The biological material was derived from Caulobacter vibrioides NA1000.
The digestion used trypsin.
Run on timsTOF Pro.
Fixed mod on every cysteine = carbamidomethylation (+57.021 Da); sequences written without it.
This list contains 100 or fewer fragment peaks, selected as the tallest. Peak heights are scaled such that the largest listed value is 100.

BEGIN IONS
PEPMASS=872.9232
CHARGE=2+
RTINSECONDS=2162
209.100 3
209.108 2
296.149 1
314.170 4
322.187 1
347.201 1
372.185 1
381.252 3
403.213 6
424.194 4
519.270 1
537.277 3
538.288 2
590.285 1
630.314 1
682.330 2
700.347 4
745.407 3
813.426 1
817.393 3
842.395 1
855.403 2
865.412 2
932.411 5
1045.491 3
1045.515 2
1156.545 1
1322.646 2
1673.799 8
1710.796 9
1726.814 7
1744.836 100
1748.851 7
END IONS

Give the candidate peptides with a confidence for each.
AHGGTLYLDEVADMPR
Confidence: near certain

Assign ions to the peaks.
m/z 209.10: b2
m/z 403.21: y3
m/z 424.19: b5
m/z 519.27: b6-H2O
m/z 537.28: b6
m/z 682.33: b7-H2O
m/z 700.35: b7
m/z 813.43: b8
m/z 817.39: y7
m/z 932.41: y8
m/z 1045.49: y9
m/z 1156.55: b11
m/z 1673.80: y15
m/z 1744.84: prec

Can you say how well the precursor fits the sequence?
The computed m/z is 872.9198; the error is therefore +3.9 ppm.

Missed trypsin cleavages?
It has none.

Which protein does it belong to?
Nitrogen assimilation regulatory protein ntrX (ntrX, A0A0H3C963), residues 230 to 245.